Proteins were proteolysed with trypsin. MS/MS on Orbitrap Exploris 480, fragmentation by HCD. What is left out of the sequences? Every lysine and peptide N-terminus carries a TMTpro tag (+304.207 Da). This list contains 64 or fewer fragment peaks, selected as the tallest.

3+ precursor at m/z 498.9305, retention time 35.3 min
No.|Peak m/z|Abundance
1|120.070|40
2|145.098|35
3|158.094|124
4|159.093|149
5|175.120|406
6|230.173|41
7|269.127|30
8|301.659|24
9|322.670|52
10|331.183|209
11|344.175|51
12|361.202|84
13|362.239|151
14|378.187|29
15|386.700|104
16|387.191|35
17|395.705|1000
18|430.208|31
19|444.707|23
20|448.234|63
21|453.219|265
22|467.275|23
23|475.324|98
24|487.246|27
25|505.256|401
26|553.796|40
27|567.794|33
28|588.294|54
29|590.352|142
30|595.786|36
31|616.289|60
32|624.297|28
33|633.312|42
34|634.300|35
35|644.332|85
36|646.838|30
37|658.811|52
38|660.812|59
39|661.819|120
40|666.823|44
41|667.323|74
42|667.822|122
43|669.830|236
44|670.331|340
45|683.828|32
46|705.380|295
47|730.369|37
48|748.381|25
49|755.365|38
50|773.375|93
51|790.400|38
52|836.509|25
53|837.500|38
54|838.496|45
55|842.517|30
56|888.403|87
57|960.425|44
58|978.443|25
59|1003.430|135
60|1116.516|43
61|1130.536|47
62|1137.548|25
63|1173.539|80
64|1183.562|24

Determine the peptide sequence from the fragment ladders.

The precursor sits at m/z 498.9305 with charge 3+, so the neutral mass is 1493.770 Da.

y ladder, read from the C-terminal end, beginning with water plus a proton (19.018):
y1 175.120: +156.102 = R
y2 361.202: +186.082 = W
y3 448.234: +87.032 = S
y4 505.256: +57.022 = G
y6 790.400: +285.144 = a gap that may be E + R, or V + W (this step gives no order)
MH+ minus the last y ion: 704.38 = an unresolved gap

Stepping through the b ions from the N-terminus, beginning from a proton (1.007):
b1 362.239: +361.232 = G with the terminal +304.21
b2 475.324: +113.085 = L/I
b3 590.352: +115.028 = D
b4 705.380: +115.028 = D

Partial sequence: GLDD[gap 285.144]GSWR. Each L may be isoleucine.

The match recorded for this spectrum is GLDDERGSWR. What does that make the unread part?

285.144 = ER (calculated 285.144)
Calculated mass 1493.755 Da; observed 1493.770 Da.

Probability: 0.99
Ion assignments: [(158.094, "y1-NH3"), (159.093, "imm W"), (175.120, "y1"), (322.670, "y5-NH3²⁺"), (331.183, "y5²⁺"), (344.175, "y2-NH3"), (361.202, "y2"), (362.239, "b1"), (386.700, "y6-H2O²⁺"), (387.191, "y6-NH3²⁺"), (395.705, "y6²⁺"), (430.208, "internal-ERGS"), (444.707, "y7-NH3²⁺"), (448.234, "y3"), (453.219, "y7²⁺"), (475.324, "b2"), (487.246, "y4-H2O"), (505.256, "y4"), (567.794, "b8²⁺"), (590.352, "b3"), (644.332, "y5-NH3"), (705.380, "b4"), (773.375, "y6-NH3"), (790.400, "y6"), (888.403, "y7-NH3"), (1003.430, "y8-NH3"), (1116.516, "y9-NH3")]